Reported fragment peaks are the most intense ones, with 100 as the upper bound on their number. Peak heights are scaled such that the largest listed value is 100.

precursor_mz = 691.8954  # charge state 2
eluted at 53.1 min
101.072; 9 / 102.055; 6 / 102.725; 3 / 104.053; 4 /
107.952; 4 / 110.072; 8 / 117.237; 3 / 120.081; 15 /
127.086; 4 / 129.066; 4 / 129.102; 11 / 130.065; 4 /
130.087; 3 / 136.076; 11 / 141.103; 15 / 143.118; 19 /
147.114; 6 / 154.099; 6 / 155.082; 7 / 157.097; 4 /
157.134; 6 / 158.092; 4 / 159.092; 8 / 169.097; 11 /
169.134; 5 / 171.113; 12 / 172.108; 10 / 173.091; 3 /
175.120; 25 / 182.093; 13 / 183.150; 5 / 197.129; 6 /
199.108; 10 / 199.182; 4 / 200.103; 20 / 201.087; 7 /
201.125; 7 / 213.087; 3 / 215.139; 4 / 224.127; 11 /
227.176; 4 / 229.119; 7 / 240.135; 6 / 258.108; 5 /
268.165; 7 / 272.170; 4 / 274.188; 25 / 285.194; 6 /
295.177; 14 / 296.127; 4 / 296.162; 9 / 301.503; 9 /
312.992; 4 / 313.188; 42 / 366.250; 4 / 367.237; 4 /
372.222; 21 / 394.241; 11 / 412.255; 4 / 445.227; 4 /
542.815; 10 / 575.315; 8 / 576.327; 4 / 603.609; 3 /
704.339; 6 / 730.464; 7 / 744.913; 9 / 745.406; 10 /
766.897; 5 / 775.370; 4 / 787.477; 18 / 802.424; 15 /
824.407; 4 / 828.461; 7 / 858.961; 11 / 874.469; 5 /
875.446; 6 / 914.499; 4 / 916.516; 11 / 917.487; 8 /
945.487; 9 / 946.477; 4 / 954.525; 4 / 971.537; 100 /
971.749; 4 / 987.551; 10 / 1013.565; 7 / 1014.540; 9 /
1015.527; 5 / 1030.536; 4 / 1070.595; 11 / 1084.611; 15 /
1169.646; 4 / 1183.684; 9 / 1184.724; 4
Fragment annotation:
175.120,y1 +R
874.469,y8
971.537,y9 +P
1070.595,y10 +V
1183.684,y11 +L
200.103,b2 +QA
313.188,b3 +L
412.255,b4 +V
158.092,y1-NH3
182.093,b2-H2O
295.177,b3-H2O
296.162,b3-NH3
394.241,b4-H2O
101.072,a1
172.108,a2
285.194,a3
104.053,imm. M
Match: QALVPSPVLTAMR
Probability correct: 90%
PTMs: none; Elemental formula: C61H107N17O17S; Calculated mass: 1381.7752 Da; Mass error: +0.8 ppm; Matched intensity: 34%; Cleavages seen: 5 of 12; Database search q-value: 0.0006

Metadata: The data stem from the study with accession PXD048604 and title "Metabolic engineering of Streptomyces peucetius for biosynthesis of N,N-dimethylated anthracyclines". organism=Streptomyces peucetius subsp. caesius. Digestion was done with trypsin. Which instrument and fragmentation? Q Exactive HF and HCD.